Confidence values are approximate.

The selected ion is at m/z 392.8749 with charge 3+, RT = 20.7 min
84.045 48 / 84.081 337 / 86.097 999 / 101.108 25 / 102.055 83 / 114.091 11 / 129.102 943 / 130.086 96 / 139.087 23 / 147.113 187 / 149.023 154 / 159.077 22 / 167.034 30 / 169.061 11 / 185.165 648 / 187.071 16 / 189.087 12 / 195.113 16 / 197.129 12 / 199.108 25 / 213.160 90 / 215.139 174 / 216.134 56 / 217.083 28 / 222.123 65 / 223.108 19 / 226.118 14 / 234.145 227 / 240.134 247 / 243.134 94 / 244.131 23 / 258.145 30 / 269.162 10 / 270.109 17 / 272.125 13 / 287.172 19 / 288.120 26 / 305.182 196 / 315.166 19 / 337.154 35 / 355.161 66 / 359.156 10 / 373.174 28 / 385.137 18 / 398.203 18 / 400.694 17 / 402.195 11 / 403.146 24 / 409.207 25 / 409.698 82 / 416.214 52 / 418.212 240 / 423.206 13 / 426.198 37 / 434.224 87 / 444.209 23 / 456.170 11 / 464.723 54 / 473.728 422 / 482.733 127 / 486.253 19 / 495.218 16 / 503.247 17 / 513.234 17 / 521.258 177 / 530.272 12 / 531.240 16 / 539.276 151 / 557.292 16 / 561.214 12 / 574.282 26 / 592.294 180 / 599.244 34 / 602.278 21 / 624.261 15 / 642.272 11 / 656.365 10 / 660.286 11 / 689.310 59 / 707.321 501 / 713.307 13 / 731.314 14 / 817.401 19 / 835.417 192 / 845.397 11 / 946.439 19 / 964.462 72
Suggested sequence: VIEKDASEASK - 99%
PTMs: none
Monoisotopic mass: 1175.6034 Da
Precursor error: -0.4 ppm
Share of listed intensity explained: 90%
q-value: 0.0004
Measured neutral mass: 1175.603 Da
Stretches of unproven order: none
What each peak is:
| m/z | ion |
|---|---|
| 147.113 | y1 |
| 234.145 | y2 |
| 305.182 | y3 |
| 434.224 | y4 |
| 521.258 | y5 |
| 592.294 | y6 |
| 707.321 | y7 |
| 835.417 | y8 |
| 418.212 | y8^2 |
| 964.462 | y9 |
| 482.733 | y9^2 |
| 539.276 | y10^2 |
| 213.160 | b2 |
| 656.365 | b6 |
| 129.102 | y1-H2O |
| 130.086 | y1-NH3 |
| 216.134 | y2-H2O |
| 287.172 | y3-H2O |
| 416.214 | y4-H2O |
| 503.247 | y5-H2O |
| 574.282 | y6-H2O |
| 689.310 | y7-H2O |
| 817.401 | y8-H2O |
| 409.207 | y8-H2O^2 |
| 409.698 | y8-NH3^2 |
| 473.728 | y9-H2O^2 |
| 530.272 | y10-H2O^2 |
| 185.165 | a2 |
| 159.077 | int(AS) |
| 187.071 | int(DA) |
| 189.087 | int(SE-CO) |
| 215.139 | int(IE-CO) |
| 217.083 | int(SE) |
| 240.134 | int(EK-H2O) |
| 243.134 | int(IE) |
| 244.131 | int(KD) |
| 258.145 | int(EK) |
| 270.109 | int(ASE-H2O) |
| 288.120 | int(ASE) |
| 315.166 | int(KDA) |
| 355.161 | int(EKD-H2O) |
| 359.156 | int(ASEA) |
| 373.174 | int(EKD) |
| 403.146 | int(DASE) |
| 444.209 | int(EKDA) |
| 486.253 | int(IEKD) |
| 84.045 | immonium E-H2O |
| 84.081 | immonium K-NH3 |
| 86.097 | immonium L/I |
| 101.108 | immonium K |
| 102.055 | immonium E |

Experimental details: Digestion was done with trypsin. Instrument: Q Exactive.